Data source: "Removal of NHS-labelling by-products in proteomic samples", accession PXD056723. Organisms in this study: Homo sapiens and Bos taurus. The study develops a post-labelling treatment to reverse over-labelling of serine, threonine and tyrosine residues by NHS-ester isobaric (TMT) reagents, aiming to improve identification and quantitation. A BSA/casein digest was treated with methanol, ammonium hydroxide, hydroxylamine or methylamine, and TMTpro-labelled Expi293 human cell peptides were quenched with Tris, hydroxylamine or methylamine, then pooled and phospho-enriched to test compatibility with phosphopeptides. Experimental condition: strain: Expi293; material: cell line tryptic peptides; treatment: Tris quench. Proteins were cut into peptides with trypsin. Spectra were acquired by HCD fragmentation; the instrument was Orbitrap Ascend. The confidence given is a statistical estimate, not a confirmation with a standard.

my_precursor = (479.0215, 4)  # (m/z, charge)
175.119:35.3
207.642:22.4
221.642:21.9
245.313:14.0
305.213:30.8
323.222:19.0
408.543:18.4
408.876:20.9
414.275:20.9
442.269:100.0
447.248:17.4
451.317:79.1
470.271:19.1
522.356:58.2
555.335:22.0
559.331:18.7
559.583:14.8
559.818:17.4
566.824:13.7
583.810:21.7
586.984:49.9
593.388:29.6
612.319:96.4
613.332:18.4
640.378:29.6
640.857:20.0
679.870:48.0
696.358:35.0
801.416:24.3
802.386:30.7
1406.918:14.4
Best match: (tmtpro)-HLPDRQDGPAAK(tmtpro) - 99%
Formula: C71[13C]14H139N21[15N]4O24
Monoisotopic mass: 1912.0776 Da
Backbone bonds with an ion: 7 of 11
Protein: G-patch domain and KOW motifs-containing protein (GPKOW, Q92917)
Location: 335-346
Order not fixed by the main ion series: P3-D7
Labelled peaks: 451.317 [y1], 522.356 [y2], 593.388 [y3], 679.870 [y10(2+)], 442.269 [b1], 221.642 [b1(2+)], 583.810 [b7(2+)], 612.319 [b8(2+)], 408.543 [b8(3+)], 696.358 [b10(2+)], 414.275 [a1], 305.213 [cleaved tag], 408.876 [b8(3+) M+1]